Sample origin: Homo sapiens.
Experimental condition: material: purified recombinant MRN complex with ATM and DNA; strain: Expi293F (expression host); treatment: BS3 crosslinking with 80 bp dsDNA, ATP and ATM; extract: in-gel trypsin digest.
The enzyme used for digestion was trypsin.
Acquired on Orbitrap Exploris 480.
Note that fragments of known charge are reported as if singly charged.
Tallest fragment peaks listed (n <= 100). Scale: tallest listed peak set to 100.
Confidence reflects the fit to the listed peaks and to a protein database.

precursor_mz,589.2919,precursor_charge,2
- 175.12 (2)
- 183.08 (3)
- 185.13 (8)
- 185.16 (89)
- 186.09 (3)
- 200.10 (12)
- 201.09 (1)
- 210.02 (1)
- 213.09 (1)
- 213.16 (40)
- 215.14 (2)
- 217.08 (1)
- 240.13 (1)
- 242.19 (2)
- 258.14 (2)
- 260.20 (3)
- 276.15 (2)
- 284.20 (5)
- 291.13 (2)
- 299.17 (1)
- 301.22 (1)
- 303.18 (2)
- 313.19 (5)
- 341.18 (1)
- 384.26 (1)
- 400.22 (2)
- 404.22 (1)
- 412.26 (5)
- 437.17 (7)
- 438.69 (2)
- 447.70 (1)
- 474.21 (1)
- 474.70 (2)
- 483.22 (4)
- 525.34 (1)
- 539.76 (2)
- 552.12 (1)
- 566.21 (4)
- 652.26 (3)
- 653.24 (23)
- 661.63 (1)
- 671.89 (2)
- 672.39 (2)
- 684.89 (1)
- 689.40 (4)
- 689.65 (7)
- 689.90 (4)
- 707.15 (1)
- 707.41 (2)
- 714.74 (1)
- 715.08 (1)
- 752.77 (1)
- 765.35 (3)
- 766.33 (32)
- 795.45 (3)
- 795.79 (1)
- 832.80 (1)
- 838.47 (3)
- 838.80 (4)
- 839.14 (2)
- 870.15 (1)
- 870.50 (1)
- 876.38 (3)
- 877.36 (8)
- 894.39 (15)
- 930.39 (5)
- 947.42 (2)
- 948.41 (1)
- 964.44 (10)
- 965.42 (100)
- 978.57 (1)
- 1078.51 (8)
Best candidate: no reliable match
Measured neutral mass: 1176.569 Da